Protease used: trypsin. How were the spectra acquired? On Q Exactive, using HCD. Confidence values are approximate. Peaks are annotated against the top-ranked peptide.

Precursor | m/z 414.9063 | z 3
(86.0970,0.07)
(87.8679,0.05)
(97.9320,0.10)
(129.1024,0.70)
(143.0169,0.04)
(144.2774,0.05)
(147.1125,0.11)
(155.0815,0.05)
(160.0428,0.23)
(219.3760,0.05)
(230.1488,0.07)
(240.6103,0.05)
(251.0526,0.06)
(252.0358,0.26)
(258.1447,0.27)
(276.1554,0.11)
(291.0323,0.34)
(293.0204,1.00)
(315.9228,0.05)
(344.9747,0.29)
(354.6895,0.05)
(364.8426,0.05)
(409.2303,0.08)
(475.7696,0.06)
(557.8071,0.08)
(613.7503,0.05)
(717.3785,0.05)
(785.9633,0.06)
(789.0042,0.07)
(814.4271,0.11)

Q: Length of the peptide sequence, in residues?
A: Residues: 11.

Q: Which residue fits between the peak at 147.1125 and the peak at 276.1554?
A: Spacing 129.0429 -> glutamate (E), residue mass 129.0426.

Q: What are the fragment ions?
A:
86.0970 → imm(L/I)
129.1024 → y1-H2O
147.1125 → y1
258.1447 → y2-H2O
276.1554 → y2
409.2303 → prec-NH3³⁺
475.7696 → b9-NH3²⁺
557.8071 → y10²⁺
717.3785 → y6
814.4271 → y7

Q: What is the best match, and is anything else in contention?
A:
- KATKPVNLDEK (prob. 99%)